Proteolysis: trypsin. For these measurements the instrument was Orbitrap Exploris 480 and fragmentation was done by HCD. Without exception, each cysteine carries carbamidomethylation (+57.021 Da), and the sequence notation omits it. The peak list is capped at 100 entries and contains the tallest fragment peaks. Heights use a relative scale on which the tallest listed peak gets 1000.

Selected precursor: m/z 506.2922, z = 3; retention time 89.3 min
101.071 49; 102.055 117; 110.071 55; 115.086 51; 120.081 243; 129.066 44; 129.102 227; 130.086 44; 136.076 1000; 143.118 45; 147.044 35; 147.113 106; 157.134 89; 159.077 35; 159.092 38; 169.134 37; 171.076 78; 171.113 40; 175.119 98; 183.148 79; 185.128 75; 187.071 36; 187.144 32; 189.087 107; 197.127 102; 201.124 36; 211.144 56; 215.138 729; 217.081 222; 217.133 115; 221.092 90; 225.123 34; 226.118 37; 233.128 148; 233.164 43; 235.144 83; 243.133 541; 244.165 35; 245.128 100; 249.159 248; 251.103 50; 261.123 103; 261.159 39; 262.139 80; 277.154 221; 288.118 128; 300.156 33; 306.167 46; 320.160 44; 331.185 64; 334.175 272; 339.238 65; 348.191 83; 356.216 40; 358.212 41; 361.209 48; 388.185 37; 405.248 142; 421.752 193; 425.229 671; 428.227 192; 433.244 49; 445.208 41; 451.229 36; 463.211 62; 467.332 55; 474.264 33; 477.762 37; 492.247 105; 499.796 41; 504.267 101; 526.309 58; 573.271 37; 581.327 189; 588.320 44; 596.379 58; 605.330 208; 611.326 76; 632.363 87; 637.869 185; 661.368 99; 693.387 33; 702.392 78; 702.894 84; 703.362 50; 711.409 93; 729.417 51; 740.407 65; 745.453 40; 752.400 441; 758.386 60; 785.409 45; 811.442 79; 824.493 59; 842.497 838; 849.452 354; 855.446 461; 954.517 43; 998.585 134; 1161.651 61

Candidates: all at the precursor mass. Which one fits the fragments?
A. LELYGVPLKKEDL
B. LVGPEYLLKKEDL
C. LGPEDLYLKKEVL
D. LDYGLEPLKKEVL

Option A. Count of matched b and y ions: 14 for A, 5 for B, 3 for C and 2 for D.

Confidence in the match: 99%
Identified fragments: {"y4": 504.267, "y5": 632.363, "y6": 745.453, "y7": 842.497, "y7^2+": 421.752, "y9": 998.585, "y9^2+": 499.796, "y10": 1161.651, "y10^2+": 581.327, "y11^2+": 637.869, "y12^2+": 702.392, "b2": 243.133, "b3": 356.216, "b12^2+": 693.387, "y7-H2O": 824.493, "b2-H2O": 225.123, "a2": 215.138, "int(YGV)": 320.160, "int(LYG)": 334.175, "int(PLK)": 339.238, "int(LYGV)": 433.244, "int(PLKK)": 467.332, "int(PLKKE)": 596.379, "Imm-E": 102.055, "Imm-Y": 136.076, "y12^2+ iso1": 702.894}
Further peaks fit a co-eluting peptide: YPFLMVDK (2+, m/z 506.76): y1 147.113, b2 261.123, y2 262.139, y3 361.209, y4 492.247, y5 605.330, y6 752.400, y7 849.452